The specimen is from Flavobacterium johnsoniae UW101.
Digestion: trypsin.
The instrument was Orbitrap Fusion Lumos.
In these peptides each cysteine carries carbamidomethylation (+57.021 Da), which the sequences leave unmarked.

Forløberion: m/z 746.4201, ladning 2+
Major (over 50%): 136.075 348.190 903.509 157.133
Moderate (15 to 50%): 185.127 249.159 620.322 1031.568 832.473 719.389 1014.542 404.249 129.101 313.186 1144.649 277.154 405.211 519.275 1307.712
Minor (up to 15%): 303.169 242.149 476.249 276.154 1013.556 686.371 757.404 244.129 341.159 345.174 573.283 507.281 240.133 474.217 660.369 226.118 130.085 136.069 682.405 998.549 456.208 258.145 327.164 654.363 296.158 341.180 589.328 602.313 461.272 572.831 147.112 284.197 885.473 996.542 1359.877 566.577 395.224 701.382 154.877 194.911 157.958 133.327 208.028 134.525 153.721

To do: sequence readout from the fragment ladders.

The neutral mass of the precursor (m/z 746.4201, 2+) is 1490.826 Da.

y series, read from the C-terminus, beginning at water plus a proton (19.018):
y1 147.112: +128.094 = K
y2 276.154: +129.042 = E
y3 404.249: +128.095 = K
y4 519.275: +115.026 = D
y5 620.322: +101.047 = T
y6 719.389: +99.067 = V
y7 832.473: +113.084 = L/I
y8 903.509: +71.036 = A
y9 1031.568: +128.059 = Q
y10 1144.649: +113.081 = L/I
y11 1307.712: +163.063 = Y
Subtract the last y ion from the whole peptide (MH+): 184.12 = maybe A + L/I; order not shown

b ions, from the N-terminus, starting at a proton (1.007):
b2 185.127: +184.120 = maybe A + L/I; order not shown
b3 348.190: +163.063 = Y
b4 461.272: +113.082 = L/I
b5 589.328: +128.056 = Q
b6 660.369: +71.041 = A

Reading, N- to C-terminus: (184.120 Da)YLQALVTDKEK (unresolved stretches are given as masses). Each L may be isoleucine.

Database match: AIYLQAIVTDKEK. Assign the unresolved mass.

184.120 = AI (calculated 184.121)
Total: 1490.834 Da calculated, 1490.826 Da from the precursor.

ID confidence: 99%
Annotation: 129.101 y1-H2O, 130.085 y1-NH3, 136.075 immonium Y, 147.112 y1, 157.133 a2, 185.127 b2, 242.149 LQ internal, 244.129 DK internal, 249.159 IY-CO internal, 258.145 y2-H2O, 276.154 y2, 277.154 IY internal, 284.197 AIV internal, 313.186 LQA internal, 327.164 TDK-H2O internal, 345.174 TDK internal, 348.190 b3, 404.249 y3, 405.211 YLQ internal, 461.272 b4, 474.217 TDKE internal, 476.249 YLQA internal, 507.281 y9-H2O 2+, 519.275 y4, 572.831 y10 2+, 589.328 b5, 602.313 y5-H2O, 620.322 y5, 654.363 y11 2+, 660.369 b6, 701.382 y6-H2O, 719.389 y6, 832.473 y7, 903.509 y8, 1013.556 y9-H2O, 1014.542 y9-NH3, 1031.568 y9, 1144.649 y10, 1307.712 y11